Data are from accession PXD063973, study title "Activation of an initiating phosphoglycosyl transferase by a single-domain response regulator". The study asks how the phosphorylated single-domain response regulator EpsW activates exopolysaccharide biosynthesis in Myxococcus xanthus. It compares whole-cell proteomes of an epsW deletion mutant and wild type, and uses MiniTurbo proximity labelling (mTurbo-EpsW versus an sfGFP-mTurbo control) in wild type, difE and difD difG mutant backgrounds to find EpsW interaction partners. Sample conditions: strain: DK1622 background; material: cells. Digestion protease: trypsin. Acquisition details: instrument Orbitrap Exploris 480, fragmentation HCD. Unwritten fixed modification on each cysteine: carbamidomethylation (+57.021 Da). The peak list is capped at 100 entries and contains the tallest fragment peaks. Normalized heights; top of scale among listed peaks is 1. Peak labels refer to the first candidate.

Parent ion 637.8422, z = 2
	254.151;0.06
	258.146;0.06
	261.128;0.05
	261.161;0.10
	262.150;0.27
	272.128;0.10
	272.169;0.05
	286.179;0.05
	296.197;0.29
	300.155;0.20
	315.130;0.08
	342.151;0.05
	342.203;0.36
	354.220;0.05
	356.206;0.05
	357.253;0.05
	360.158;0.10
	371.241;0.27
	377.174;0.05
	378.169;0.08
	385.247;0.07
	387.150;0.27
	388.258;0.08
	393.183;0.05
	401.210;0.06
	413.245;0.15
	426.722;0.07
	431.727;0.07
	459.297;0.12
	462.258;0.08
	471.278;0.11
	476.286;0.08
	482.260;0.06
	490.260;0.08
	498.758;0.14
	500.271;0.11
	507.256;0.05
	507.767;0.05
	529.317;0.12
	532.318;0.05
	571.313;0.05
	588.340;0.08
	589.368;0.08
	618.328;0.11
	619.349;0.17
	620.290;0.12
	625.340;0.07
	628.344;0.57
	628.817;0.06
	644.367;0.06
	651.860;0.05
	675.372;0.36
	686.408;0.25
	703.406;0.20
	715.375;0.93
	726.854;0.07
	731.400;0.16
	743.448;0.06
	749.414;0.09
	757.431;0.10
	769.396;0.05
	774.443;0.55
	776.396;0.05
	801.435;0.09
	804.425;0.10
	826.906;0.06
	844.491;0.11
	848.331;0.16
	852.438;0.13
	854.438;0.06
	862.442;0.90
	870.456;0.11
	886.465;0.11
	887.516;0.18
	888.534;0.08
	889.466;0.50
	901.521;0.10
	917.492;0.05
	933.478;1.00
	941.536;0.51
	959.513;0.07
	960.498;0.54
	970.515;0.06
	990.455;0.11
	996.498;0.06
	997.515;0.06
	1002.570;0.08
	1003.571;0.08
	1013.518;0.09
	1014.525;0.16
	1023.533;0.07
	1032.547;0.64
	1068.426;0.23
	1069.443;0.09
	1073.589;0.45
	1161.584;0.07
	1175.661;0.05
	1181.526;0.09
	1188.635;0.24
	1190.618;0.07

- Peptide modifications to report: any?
  No, none.

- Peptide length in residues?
  12 residues in total.

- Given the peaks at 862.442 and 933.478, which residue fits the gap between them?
  The two peaks differ by 71.036; this matches alanine (A), residue mass 71.037.

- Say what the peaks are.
  y3 +PVR (371.241), y5 +AE (571.313), y6 +G (628.344), y7 +S (715.375), y8 +F (862.442), y8(2+) (431.727), y9 +A (933.478), y10 +V (1032.547), y11 +E (1161.584), b3 +LEV (342.203), b4 +A (413.245), y3-NH3 (354.220), y10-H2O (1014.525), y10-H2O(2+) (507.767), int. EVA (300.155)

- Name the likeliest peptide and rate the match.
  {"LEVAFSGAEPVR": "99%"}
Likely also present: VTLADVSEAGLAK (2+, m/z 637.35): b4 (385.247), y4 (388.258), y5 (459.297), b5 (500.271), y6 (588.340), y7 (675.372), y9 (889.466), y10 (960.498), y11 (1073.589)